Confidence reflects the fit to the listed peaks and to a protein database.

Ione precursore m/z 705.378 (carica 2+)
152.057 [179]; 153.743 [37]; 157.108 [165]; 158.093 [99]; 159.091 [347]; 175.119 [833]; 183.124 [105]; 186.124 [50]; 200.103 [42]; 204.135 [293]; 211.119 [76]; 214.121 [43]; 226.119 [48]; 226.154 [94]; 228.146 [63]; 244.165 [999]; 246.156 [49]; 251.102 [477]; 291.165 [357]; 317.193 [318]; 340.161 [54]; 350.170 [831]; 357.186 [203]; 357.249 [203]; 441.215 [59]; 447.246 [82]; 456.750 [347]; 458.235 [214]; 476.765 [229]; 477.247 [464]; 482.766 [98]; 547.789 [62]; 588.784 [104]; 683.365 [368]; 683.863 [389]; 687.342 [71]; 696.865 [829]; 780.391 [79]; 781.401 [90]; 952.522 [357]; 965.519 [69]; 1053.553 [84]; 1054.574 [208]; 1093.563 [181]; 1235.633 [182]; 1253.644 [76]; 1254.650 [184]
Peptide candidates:
- RAETPPQLAEAAR 99%
Formula: C59H100N20O20
Matched intensity: 40%
Bonds covered: 10 of 12
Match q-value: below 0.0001
Fragment matches:
157.108,y1-H2O
158.093,y1-NH3
175.119,y1
211.119,b2-NH3
228.146,b2
246.156,y2
317.193,y3
340.161,b3-NH3
357.186,b3
441.215,b4-NH3
447.246,b8^2
458.235,b4
476.765,y9^2
482.766,b9^2
696.865,precursor-NH3^2
780.391,b7
952.522,y9
1053.553,y10
1093.563,b10
1235.633,b12
1253.644,y12

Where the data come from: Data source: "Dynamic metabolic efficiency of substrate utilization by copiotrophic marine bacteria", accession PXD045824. Organisms in this study: Alteromonas macleodii and Ruegeria pomeroyi DSS-3. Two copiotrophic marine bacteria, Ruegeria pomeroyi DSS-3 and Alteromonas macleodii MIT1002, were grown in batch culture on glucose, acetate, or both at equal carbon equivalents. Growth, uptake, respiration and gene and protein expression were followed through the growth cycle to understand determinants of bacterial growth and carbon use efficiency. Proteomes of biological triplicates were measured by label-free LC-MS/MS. The sample: strain: DSS-3; material: cells; medium: acetate. Proteolytic enzyme: trypsin. Spectra were acquired on Orbitrap Fusion.